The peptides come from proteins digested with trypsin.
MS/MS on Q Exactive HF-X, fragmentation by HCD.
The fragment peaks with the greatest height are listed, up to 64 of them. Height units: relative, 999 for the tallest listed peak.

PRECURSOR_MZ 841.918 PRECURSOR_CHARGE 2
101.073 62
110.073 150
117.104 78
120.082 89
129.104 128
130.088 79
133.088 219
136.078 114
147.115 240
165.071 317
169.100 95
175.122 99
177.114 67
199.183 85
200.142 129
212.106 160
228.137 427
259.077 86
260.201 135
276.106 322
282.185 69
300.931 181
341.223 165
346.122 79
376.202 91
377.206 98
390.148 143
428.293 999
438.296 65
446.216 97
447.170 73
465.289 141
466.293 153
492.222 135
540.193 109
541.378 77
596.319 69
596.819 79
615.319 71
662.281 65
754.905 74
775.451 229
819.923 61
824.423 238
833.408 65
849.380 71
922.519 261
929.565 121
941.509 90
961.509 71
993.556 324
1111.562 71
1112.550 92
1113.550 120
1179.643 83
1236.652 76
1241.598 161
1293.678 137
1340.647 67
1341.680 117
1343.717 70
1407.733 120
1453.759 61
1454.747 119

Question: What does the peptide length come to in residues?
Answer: It contains 15 residues.

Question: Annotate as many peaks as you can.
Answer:
- 147.115: y1
- 260.201: y2
- 428.293: y4
- 541.378: y5
- 775.451: y7
- 922.519: y8
- 993.556: y9
- 1179.643: y10
- 1236.652: y11
- 1293.678: y12
- 1407.733: y13
- 276.106: b2
- 390.148: b3
- 447.170: b4
- 129.104: y1-H2O
- 130.088: y1-NH3
- 212.106: b2-CH4SO
- 259.077: b2-NH3
- 833.408: precursor-NH3++
- 282.185: int. IPA
- 101.073: Q immonium
- 120.082: F immonium

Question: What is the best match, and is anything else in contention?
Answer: M(ox)QNGGWAFSM(ox)IPAIK, 0.99

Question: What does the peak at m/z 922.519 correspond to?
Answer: Ion: y8. m/z: 922.519. Corresponds to the last 8 residues (FSMIPAIK), charge 1+.

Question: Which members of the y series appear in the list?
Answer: y1, y2, y4, y5, y7, y8, y9, y10, y11, y12 and y13.